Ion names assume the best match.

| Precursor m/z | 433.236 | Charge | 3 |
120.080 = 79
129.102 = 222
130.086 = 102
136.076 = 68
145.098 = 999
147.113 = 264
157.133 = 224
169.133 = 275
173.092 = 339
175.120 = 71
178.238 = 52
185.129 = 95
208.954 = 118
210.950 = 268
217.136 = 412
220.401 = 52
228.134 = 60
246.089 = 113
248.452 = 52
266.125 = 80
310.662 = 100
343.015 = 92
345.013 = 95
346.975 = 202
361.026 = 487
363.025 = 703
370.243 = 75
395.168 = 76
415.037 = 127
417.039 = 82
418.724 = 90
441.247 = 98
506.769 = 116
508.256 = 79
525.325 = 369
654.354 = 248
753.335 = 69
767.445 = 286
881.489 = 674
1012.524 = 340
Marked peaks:
- 147.113: y1
- 654.354: y5
- 767.445: y6
- 881.489: y7
- 441.247: y7++
- 1012.524: y8
- 506.769: y8++
- 173.092: b2
- 129.102: y1-H2O
- 130.086: y1-NH3
- 370.243: y3-H2O
- 145.098: a2
- 157.133: internal AI-CO
- 185.129: internal AI
- 228.134: internal NL
- 246.089: internal MN
- 266.125: internal HQ
- 395.168: internal EHQ
- 508.256: internal LEHQ
Best candidate: TAIMNLEHQLK 99%
Mods: none
Protein match: Centromere-associated protein E-like isoform X1 (LOC113505257, A0A7E5WSC0)
Location: 2005-2015
Neutral mass: 1296.686 Da

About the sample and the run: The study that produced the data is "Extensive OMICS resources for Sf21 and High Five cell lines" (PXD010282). The study's record names Spodoptera frugiperda and Trichoplusia ni. The sample: strain: High Five; material: cells; extract: tryptic peptides, high pH reversed-phase prefractionated; method: MaxQuant Andromeda peak list, HCD FTMS. The protease here was trypsin. Processing: isotope clusters collapsed and converted to charge 1; other peaks left as measured.